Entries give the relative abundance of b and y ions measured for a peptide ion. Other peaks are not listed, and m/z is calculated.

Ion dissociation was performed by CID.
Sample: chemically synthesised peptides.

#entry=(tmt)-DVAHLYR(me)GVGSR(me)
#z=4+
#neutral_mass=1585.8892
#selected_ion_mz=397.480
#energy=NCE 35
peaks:
189.135	1 = y1
312.519	12 = y8^3
326.684	21 = b4^2
330.201	1 = y6^2
333.188	3 = y3
345.197	14 = b1
358.205	46 = y9^3
366.880	2 = b7^3
381.884	5 = y10^3
383.226	4 = b5^2
385.887	2 = b8^3
411.733	24 = y7^2
414.907	18 = y11^3
432.257	1 = y4
444.266	11 = b2
468.275	100 = y8^2
489.278	3 = y5
515.303	32 = b3
536.804	16 = y9^2
572.323	2 = y10^2
652.362	2 = b4
END

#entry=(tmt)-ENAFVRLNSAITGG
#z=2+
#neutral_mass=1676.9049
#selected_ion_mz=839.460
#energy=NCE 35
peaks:
347.193	2 = y4
359.213	1 = b1
418.230	2 = y5
473.256	5 = b2
494.283	2 = y10^2
505.262	2 = y6
530.311	2 = b7^2
544.293	8 = b3
567.817	3 = y11^2
587.333	16 = b8^2
619.305	4 = y7
630.849	11 = b9^2
660.357	8 = y13^2
666.367	82 = b10^2
691.361	21 = b4
722.909	100 = b11^2
732.389	12 = y8
773.433	72 = b12^2
790.430	26 = b5
801.944	87 = b13^2
888.490	7 = y9
946.531	6 = b6
987.558	7 = y10
1059.615	6 = b7
1134.627	8 = y11
1173.658	6 = b8
1205.664	1 = y12
1260.690	4 = b9
1319.707	1 = y13
1331.727	8 = b10
1444.811	6 = b11
END

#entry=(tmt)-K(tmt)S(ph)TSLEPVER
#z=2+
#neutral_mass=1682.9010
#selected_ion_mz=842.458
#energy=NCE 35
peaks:
304.162	1 = y2
403.230	1 = y3
500.283	100 = y4
587.428	21 = b1
592.820	5 = b6^2
629.325	21 = y5
641.346	2 = b7^2
742.409	19 = y6
754.426	6 = b2
755.402	12 = b9^2
829.441	15 = y7
855.474	1 = b3
930.489	28 = y8
942.506	2 = b4
1055.590	9 = b5
1097.487	5 = y9
1184.633	53 = b6
1380.754	3 = b8
1509.797	14 = b9
END

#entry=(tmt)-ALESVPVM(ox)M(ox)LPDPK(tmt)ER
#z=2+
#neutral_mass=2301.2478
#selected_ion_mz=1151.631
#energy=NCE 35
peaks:
414.291	2 = b2
543.334	7 = b3
630.366	9 = b4
729.434	21 = b5
758.472	100 = y4
787.418	1 = y11^2
925.556	4 = b7
970.552	6 = y6
1001.531	1 = y15^2
1072.591	2 = b8
1083.636	4 = y7
1219.626	1 = b9
1230.671	1 = y8
1332.710	5 = b10
1377.707	1 = y9
1544.790	49 = b12
1573.828	17 = y11
1759.928	3 = y13
END

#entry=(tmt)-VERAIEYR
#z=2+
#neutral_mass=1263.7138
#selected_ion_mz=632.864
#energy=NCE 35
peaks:
329.239	2 = b1
338.182	89 = y2
404.227	3 = y6^2
458.281	10 = b2
464.277	5 = b6^2
545.808	10 = b7^2
580.309	2 = y4
614.382	6 = b3
651.346	6 = y5
685.419	1 = b4
798.503	5 = b5
807.447	7 = y6
927.546	100 = b6
1090.609	8 = b7
END

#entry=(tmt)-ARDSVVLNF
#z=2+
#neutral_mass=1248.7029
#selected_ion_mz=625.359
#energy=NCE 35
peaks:
280.129	10 = y2
301.207	2 = b1
330.187	6 = b4^2
379.722	3 = b5^2
393.213	6 = y3
429.256	32 = b6^2
457.308	3 = b2
475.259	6 = y8^2
485.798	54 = b7^2
492.282	3 = y4
542.819	100 = b8^2
572.335	40 = b3
659.367	2 = b4
678.382	3 = y6
758.436	11 = b5
857.504	34 = b6
949.510	2 = y8
970.588	40 = b7
1084.631	4 = b8
END

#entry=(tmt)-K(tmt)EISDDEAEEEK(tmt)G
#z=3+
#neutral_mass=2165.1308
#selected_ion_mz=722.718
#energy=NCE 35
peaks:
358.739	6 = b2^2
415.281	6 = b3^2
433.297	12 = y2
458.797	5 = b4^2
516.310	61 = b5^2
562.340	14 = y3
573.824	100 = b6^2
587.428	1 = b1
625.783	2 = y9^2
638.345	39 = b7^2
673.864	31 = b8^2
691.382	27 = y4
716.471	3 = b2
738.385	23 = b9^2
802.906	19 = b10^2
820.425	12 = y5
829.555	1 = b3
867.428	16 = b11^2
891.462	15 = y6
1020.505	24 = y7
1031.614	3 = b5
1135.532	16 = y8
1146.641	3 = b6
1250.559	2 = y9
1275.683	1 = b7
1337.591	3 = y10
1346.720	1 = b8
1450.675	1 = y11
1475.763	1 = b9
END

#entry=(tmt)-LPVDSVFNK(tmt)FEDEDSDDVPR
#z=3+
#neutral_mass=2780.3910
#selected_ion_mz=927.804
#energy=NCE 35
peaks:
272.172	3 = y2
343.254	24 = b1
344.667	4 = y6^2
371.240	32 = y3
440.307	1 = b2
486.267	23 = y4
539.375	2 = b3
601.294	2 = y5
654.402	42 = b4
688.326	38 = y6
729.940	4 = b9^2
741.434	4 = b5
803.353	12 = y7
840.503	7 = b6
867.995	14 = b11^2
897.921	8 = y13^2
932.396	9 = y8
971.455	6 = y14^2
987.571	2 = b7
990.030	3 = b13^2
1020.989	2 = y15^2
1047.422	60 = y9
1064.505	54 = y16^2
1091.059	2 = b15^2
1101.614	3 = b8
1122.019	6 = y17^2
1148.573	41 = b16^2
1171.553	3 = y18^2
1176.465	4 = y10
1206.086	82 = b17^2
1220.079	100 = y19^2
1255.621	14 = b18^2
1304.147	3 = b19^2
1323.534	5 = y11
END

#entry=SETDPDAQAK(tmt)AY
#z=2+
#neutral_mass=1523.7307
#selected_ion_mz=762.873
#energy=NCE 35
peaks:
217.082	2 = b2
318.130	2 = b3
433.157	14 = b4
530.209	3 = b5
546.798	100 = y8^2
604.311	9 = y9^2
610.376	35 = y3
636.817	53 = b10^2
645.236	11 = b6
654.835	26 = y10^2
672.336	77 = b11^2
681.413	53 = y4
716.273	24 = b7
719.357	3 = y11^2
809.472	35 = y5
844.332	24 = b8
880.509	18 = y6
915.369	17 = b9
995.536	7 = y7
1092.589	59 = y8
1207.616	7 = y9
1308.663	2 = y10
END

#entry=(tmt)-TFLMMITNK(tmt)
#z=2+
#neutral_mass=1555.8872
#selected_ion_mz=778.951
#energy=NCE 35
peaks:
331.218	12 = b1
376.276	16 = y1
478.286	29 = b2
490.319	16 = y2
591.370	100 = b3
704.450	38 = y4
722.411	51 = b4
835.491	52 = y5
853.451	53 = b5
966.535	96 = b6
1067.583	15 = b7
1079.615	27 = y7
1181.626	8 = b8
1226.684	26 = y8
END

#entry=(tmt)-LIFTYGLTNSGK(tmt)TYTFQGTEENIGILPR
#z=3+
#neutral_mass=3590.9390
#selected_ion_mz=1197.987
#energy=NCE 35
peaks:
343.254	11 = b1
385.256	6 = y3
456.338	35 = b2
498.340	3 = y4
555.361	18 = y5
571.314	5 = y10^2
599.825	5 = y11^2
603.407	32 = b3
663.854	5 = y12^2
668.445	9 = y6
704.454	29 = b4
737.388	5 = y13^2
782.488	36 = y7
787.912	5 = y14^2
867.518	23 = b5
869.444	11 = y15^2
877.516	41 = b12^2
911.531	35 = y8
919.968	9 = y16^2
924.539	38 = b6
928.040	36 = b13^2
1009.572	55 = b14^2
1037.623	39 = b7
1040.573	23 = y9
1060.096	26 = b15^2
1098.597	30 = y17^2
1127.107	20 = y18^2
1133.630	62 = b16^2
1138.671	20 = b8
1141.621	27 = y10
1170.624	50 = y19^2
1198.643	18 = y11
1226.170	8 = b18^2
1227.645	24 = y20^2
1252.714	15 = b9
1276.694	18 = b19^2
1278.169	27 = y21^2
1326.701	24 = y12
1334.711	26 = y22^2
1339.746	15 = b10
1341.215	21 = b20^2
1363.222	79 = y23^2
1396.767	11 = b11
1405.736	35 = b21^2
1444.753	62 = y24^2
1462.758	23 = b22^2
1473.770	39 = y13
1495.277	27 = y25^2
1519.300	12 = b23^2
1547.811	27 = b24^2
1568.811	100 = y26^2
1574.817	39 = y14
1604.353	20 = b25^2
1625.353	24 = y27^2
1660.895	20 = b26^2
1709.421	12 = b27^2
1737.881	18 = y15
1754.025	3 = b12
1838.928	21 = y16
1855.073	2 = b13
END

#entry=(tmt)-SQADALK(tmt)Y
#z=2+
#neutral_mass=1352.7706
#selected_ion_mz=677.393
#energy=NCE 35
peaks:
317.202	7 = b1
445.261	12 = b2
516.298	11 = b3
539.339	19 = y2
586.856	57 = b7^2
631.325	100 = b4
652.423	11 = y3
702.362	12 = b5
723.460	86 = y4
815.446	15 = b6
838.487	14 = y5
909.524	14 = y6
1037.583	8 = y7
END

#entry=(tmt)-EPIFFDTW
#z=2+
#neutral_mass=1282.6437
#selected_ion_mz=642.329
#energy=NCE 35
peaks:
205.097	29 = y1
306.145	19 = y2
359.213	23 = b1
421.172	25 = y3
456.266	10 = b2
568.240	48 = y4
569.350	85 = b3
715.309	27 = y5
716.418	52 = b4
828.393	4 = y6
863.486	62 = b5
925.445	12 = y7
978.513	37 = b6
1079.561	100 = b7
END